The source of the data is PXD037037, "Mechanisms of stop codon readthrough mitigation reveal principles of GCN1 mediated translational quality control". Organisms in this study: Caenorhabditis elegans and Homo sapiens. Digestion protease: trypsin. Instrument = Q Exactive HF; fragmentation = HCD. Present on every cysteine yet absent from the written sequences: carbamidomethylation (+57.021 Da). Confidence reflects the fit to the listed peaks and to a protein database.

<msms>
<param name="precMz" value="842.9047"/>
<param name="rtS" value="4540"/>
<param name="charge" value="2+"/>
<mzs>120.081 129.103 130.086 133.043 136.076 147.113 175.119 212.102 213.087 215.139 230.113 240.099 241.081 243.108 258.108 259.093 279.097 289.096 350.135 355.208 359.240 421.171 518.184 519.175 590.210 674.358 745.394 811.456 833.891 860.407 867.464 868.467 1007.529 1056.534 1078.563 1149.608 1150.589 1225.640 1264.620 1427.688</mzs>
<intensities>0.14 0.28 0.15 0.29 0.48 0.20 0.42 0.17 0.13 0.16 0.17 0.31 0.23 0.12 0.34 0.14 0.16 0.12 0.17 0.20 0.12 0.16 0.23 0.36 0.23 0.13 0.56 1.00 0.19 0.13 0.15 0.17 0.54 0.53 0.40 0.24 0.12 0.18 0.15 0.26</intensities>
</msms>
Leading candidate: QEYDAAYVAQQTAAR
Confidence in the match: firm
Modified residues: none; Calculated mass: 1683.7853 Da; Error: +5.7 ppm; Matched intensity: 56%; Cleavages seen: 8 of 14; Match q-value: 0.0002; Protein's organism: Caenorhabditis elegans
Fragment annotation:
imm Y: 136.076
y1: 175.119
a2: 230.113
b2-H2O: 240.099
b2-NH3: 241.081
b2: 258.108
internal YD: 279.097
internal YDA: 350.135
b3: 421.171
b4-H2O: 518.184
b4-NH3: 519.175
b5-NH3: 590.210
y6: 674.358
y7: 745.394
p-H2O 2+: 833.891
y9: 1007.529
y10: 1078.563
y11: 1149.608
y12: 1264.620
y13: 1427.688